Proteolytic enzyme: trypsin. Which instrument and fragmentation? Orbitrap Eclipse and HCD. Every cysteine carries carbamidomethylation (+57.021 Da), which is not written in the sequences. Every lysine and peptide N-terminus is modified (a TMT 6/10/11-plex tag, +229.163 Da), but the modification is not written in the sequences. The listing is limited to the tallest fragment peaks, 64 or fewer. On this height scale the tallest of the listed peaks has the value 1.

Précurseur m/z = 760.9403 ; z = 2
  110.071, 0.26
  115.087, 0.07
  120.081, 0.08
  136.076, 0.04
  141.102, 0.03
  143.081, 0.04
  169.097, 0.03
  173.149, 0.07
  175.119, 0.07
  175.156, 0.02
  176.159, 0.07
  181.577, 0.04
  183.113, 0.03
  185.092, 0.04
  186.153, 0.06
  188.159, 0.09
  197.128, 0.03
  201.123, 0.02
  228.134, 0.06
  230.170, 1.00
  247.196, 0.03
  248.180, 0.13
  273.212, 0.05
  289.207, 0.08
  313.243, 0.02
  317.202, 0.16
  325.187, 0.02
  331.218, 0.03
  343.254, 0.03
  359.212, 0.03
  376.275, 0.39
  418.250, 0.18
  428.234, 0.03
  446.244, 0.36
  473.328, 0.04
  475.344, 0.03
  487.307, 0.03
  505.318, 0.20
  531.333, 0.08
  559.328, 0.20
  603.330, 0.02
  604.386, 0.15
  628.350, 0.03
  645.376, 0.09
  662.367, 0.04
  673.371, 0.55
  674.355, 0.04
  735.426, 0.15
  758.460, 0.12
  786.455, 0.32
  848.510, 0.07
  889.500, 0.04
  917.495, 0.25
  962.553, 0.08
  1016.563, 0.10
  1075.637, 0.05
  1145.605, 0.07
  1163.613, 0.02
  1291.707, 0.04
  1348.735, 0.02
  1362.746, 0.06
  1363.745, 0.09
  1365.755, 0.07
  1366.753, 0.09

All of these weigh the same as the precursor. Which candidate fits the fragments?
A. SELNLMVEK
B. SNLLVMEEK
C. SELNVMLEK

Candidate A, SELNLMVEK.

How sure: very high
Ion assignments:
- internal LN, 228.13
- intact tag, 230.17
- a1, 289.21
- b1, 317.20
- y4-18(2+), 359.21
- y1, 376.28
- a2, 418.25
- b2-18, 428.23
- b2, 446.24
- y2-18, 487.31
- y2, 505.32
- a3, 531.33
- b3, 559.33
- y3, 604.39
- a4, 645.38
- b4, 673.37
- y4, 735.43
- a5, 758.46
- b5, 786.46
- y5, 848.51
- a6, 889.50
- b6, 917.50
- y6, 962.55
- b7, 1016.56
- y7, 1075.64
- b8, 1145.61